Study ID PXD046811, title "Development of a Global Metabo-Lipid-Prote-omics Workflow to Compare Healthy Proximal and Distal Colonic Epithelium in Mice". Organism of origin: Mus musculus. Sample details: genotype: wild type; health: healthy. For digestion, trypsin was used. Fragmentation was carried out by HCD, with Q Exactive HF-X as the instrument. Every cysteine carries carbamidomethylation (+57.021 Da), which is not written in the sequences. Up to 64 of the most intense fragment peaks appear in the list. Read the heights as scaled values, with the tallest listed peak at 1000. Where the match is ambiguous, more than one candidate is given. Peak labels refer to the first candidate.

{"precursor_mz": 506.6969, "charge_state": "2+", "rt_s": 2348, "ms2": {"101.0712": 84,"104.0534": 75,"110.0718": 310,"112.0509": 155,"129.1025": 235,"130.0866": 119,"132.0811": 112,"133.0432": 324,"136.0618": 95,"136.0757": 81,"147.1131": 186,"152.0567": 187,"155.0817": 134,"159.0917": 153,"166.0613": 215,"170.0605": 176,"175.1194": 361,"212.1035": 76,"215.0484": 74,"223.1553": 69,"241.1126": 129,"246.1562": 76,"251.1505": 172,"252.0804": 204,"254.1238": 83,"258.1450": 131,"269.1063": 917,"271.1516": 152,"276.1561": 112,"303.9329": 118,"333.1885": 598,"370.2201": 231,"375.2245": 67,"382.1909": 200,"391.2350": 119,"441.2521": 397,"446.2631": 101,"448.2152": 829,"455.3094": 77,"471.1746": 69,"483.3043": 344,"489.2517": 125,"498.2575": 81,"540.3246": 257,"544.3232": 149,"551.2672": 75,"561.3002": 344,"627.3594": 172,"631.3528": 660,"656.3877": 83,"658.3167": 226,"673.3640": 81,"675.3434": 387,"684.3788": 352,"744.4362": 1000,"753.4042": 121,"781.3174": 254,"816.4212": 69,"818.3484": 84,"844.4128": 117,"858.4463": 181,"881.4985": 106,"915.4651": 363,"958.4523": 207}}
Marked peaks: y1 +K = 147.1131, y3 +PF = 391.2350, y4 +C = 551.2672, y6 +DD = 781.3174, y7^2 +C = 471.1746, y1-18 = 129.1025, y1-17 = 130.0866, imm C(cam) = 133.0432
Matches:
#1 ACDDCPFK (0.90)
PTMs: only the fixed ones
Formula: C41H61N11O15S2
Calculated monoisotopic mass: 1011.3790 Da
Explained intensity: 10%
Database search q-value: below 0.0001
Protein match: Integrin beta-4 (Itgb4, A2A863)
Neutral mass: 1011.379 Da
Order not fixed by the main ion series: P6-F7
Apparently also in the isolation window: NRVIGSGCNLDSAR [z=3] - y1 = 175.1194, y2 = 246.1562, b2 = 271.1516, y3 = 333.1885, b3 = 370.2201, y4 = 448.2152, b4 = 483.3043, b5 = 540.3246, y5 = 561.3002, b6 = 627.3594, y6 = 675.3434, b7 = 684.3788, b8 = 844.4128, b9 = 958.4523